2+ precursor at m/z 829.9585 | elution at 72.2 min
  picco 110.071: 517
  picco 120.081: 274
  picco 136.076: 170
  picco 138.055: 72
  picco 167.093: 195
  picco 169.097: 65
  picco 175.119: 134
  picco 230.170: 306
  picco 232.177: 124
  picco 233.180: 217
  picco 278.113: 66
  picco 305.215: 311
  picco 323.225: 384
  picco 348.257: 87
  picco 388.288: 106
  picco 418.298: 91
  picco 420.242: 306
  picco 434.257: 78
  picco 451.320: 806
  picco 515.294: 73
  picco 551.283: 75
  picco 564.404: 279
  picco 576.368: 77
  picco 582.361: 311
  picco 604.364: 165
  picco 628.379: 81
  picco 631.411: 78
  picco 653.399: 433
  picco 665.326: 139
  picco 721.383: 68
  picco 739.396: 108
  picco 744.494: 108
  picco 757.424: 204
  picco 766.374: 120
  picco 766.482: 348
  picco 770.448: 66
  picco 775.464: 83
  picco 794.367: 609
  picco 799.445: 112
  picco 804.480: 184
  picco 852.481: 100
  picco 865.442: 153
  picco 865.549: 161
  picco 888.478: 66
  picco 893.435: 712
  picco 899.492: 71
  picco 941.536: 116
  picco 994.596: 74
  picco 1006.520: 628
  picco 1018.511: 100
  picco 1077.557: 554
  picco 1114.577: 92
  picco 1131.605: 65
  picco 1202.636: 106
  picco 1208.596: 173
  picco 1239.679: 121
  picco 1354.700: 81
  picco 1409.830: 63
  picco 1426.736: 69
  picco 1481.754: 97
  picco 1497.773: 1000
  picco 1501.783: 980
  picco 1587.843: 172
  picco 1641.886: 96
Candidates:
- [TMTpro]-DMNEVLAMK[TMTpro] (prob. 0.99)
Molecular formula: C59[13C]14H125N13[15N]4O21S2; Monoisotopic mass: 1657.9028 Da; Matched intensity: 43%; Backbone bonds with an ion: 8 of 8; From protein: Ankyrin repeat and MYND domain containing 2 (Ankmy2, A0ABK0LW01); Taxon: Rattus norvegicus; Observed mass: 1657.902 Da; Order not shown by the fragments: none
Peak assignments:
451.320 → y1 +K[TMTpro]
582.361 → y2 +M
653.399 → y3 +A
766.482 → y4 +L
865.549 → y5 +V
994.596 → y6 +E
1239.679 → y8 +MN
420.242 → b1 +[TMTpro]-D
551.283 → b2 +M
665.326 → b3 +N
794.367 → b4 +E
893.435 → b5 +V
1006.520 → b6 +L
1077.557 → b7 +A
1208.596 → b8 +M
766.374 → a4
865.442 → a5
305.215 → intact tag

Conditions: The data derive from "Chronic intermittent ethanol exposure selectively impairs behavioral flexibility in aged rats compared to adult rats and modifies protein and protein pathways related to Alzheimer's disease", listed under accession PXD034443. Taxon: Rattus norvegicus. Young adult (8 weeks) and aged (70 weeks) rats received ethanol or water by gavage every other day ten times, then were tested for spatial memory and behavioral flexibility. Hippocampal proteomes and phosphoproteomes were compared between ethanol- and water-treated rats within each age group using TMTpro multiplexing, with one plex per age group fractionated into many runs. Recorded for this sample: material: hippocampus; time: aged (70 weeks old at start); tmt mix: ethanol gavage and water gavage rats; fraction: 3. Proteins were cut into peptides with trypsin. For these measurements the instrument was Q Exactive HF.